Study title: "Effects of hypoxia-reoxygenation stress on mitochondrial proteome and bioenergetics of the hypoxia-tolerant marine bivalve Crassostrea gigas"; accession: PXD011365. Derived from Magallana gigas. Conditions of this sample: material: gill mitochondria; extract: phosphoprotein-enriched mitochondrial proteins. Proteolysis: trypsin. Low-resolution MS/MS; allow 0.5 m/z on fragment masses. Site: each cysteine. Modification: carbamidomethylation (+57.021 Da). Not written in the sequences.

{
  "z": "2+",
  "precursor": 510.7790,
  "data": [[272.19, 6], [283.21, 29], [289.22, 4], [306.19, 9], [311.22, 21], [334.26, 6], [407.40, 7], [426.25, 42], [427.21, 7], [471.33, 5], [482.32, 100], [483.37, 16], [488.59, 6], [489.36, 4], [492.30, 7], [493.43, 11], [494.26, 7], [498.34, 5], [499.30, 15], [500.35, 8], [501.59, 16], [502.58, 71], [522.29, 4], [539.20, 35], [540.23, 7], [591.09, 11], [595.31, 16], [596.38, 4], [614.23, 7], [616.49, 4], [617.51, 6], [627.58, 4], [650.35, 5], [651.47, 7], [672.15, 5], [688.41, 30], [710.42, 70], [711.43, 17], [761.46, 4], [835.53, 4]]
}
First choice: YFDLPLPR, probability 0.99
Theoretical neutral mass: 1019.5440 Da | Explained intensity: 71% | Bonds covered: 4 of 7 | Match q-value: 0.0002 | Precursor neutral mass: 1019.543 Da
Peak labels: y2 = 272.19; a2 = 283.21; b2 = 311.22; b3 = 426.25; b3 13C = 427.21; y4 = 482.32; y4 13C = 483.37; prec-H2O++ = 501.59; prec-NH3++ = 502.58; b4 = 539.20; b4 13C = 540.23; y5 = 595.31; y5 13C = 596.38; y6 = 710.42; y6 13C = 711.43